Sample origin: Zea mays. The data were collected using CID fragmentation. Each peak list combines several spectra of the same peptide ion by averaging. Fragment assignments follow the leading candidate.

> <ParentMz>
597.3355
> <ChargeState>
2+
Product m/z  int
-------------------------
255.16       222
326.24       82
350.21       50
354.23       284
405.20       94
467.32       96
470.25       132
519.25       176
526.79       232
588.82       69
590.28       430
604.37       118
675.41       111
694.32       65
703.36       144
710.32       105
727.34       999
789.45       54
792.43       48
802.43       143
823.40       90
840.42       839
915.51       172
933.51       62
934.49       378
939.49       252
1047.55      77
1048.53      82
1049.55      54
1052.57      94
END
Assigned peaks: 255.16 b2, 326.24 a3, 350.21 int(VLH), 354.23 b3, 405.20 y4, 467.32 b4, 470.25 y9++, 519.25 y5, 526.79 y10++, 588.82 parent-NH3++, 590.28 y6, 604.37 b5, 675.41 b6, 710.32 y7-NH3, 727.34 y7, 789.45 b7, 823.40 y8-NH3, 840.42 y8, 933.51 b9, 939.49 y9, 1047.55 b10, 1052.57 y10
Proposed peptides:
- (ac)-VLVLHANSGNK (secure)
Molecular formula: C52H88N16O16